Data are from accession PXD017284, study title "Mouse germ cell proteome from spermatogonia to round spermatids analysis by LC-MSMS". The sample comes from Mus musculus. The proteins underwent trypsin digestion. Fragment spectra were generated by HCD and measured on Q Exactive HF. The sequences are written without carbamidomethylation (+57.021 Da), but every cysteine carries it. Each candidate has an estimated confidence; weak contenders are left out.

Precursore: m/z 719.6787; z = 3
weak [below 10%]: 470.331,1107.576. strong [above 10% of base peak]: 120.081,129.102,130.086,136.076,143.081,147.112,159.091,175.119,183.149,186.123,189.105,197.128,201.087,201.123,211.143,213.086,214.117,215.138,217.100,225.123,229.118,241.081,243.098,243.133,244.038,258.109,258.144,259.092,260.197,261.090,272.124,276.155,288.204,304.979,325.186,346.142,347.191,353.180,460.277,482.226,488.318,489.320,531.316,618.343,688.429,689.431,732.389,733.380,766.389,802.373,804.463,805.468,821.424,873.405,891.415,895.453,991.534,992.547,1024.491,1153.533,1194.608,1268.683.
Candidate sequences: {"QLQEFSSAIEEYNSALAEK": 0.99}
Monoisotopic mass: 2156.0273 Da
Precursor mass error: -6.1 ppm
Intensity explained: 40%
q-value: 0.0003
Protein: Centromere/kinetochore protein zw10 homolog (Zw10, O54692)
Residues: 111-129
Taxon: Mus musculus
Neutral mass: 2156.014 Da
Order not fixed by the main ion series: Q1-A8
Identified fragments:
120.08 immonium F
129.10 y1-H2O
130.09 y1-NH3
136.08 immonium Y
147.11 y1
225.12 b2-NH3
258.14 y2-H2O
276.16 y2
347.19 y3
353.18 b3-NH3
460.28 y4
482.23 b4-NH3
531.32 y5
618.34 y6
732.39 y7
802.37 b7-H2O
873.41 b8-H2O
891.42 b8
895.45 y8
1024.49 y9
1153.53 y10